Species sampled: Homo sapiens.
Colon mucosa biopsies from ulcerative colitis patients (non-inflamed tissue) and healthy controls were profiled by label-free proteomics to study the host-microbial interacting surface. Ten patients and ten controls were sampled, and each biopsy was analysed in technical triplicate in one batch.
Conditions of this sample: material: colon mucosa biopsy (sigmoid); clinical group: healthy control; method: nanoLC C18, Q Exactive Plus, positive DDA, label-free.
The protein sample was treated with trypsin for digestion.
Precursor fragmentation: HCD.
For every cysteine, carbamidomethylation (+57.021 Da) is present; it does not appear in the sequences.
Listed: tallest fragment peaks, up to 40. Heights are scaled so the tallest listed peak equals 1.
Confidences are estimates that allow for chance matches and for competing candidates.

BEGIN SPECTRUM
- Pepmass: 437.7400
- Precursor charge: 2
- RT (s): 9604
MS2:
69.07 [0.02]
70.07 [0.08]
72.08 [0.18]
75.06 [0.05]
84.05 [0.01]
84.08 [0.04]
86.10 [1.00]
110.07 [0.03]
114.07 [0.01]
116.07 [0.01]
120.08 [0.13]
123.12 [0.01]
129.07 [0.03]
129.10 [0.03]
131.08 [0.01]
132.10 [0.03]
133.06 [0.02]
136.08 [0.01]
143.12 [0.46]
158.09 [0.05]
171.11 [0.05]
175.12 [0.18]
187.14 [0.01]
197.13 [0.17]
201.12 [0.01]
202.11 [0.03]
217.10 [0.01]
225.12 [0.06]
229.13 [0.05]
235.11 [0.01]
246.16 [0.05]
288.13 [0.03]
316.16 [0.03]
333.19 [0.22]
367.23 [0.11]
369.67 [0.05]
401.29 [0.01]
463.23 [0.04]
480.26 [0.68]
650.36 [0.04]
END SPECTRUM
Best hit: [-17.0265]-QIGIFSAR
Match confidence: highly likely
Modifications: cyclisation to pyroglutamate on the N-terminus
Molecular formula: C40H63N11O11
Mass error: -6.2 ppm
Intensity explained: 80%
Species: Homo sapiens
Fragment annotation: [(84.05, "a1"), (86.10, "imm(L/I)"), (120.08, "imm(F)"), (143.12, "internal IG-CO"), (158.09, "y1-NH3"), (171.11, "internal IG"), (175.12, "y1"), (197.13, "a2"), (217.10, "internal FS-H2O"), (225.12, "b2"), (229.13, "y2-NH3"), (235.11, "internal FS"), (246.16, "y2"), (316.16, "y3-NH3"), (333.19, "y3"), (463.23, "y4-NH3"), (480.26, "y4"), (650.36, "y6")]